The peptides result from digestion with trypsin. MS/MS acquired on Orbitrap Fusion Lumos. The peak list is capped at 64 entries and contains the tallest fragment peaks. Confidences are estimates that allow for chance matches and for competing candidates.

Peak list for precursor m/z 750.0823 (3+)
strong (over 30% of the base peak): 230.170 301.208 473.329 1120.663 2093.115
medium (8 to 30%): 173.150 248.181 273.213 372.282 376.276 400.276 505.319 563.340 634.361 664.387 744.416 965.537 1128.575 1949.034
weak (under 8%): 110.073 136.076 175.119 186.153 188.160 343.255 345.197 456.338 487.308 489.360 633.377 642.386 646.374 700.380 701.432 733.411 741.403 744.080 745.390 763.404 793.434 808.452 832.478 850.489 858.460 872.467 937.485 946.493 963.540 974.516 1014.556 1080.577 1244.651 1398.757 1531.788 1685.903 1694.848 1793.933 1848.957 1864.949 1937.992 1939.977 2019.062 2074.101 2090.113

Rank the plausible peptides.
[+229.1629]-AVYTSVYDK[+229.1629]EEEK[+229.1629]
Confidence: 0.99

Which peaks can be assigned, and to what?
230.170 = cleaved tag, 1120.663 = y5, 301.208 = b1, 400.276 = b2, 376.276 = y1, 563.340 = b3, 273.213 = a1, 1128.575 = b8, 634.361 = y3, 505.319 = y2, 372.282 = a2, 744.416 = prec-18(3+)+i, 664.387 = b4, 763.404 = y4, 1685.903 = y10, 1848.957 = y11, 733.411 = b5-18, 850.489 = b6, 487.308 = y2-18, 136.076 = Imm-Y, 832.478 = b6-18, 745.390 = y4-18, 744.080 = prec-18(3+), 872.467 = b11(2+), 646.374 = b4-18, 1398.757 = y7, 974.516 = y12(2+)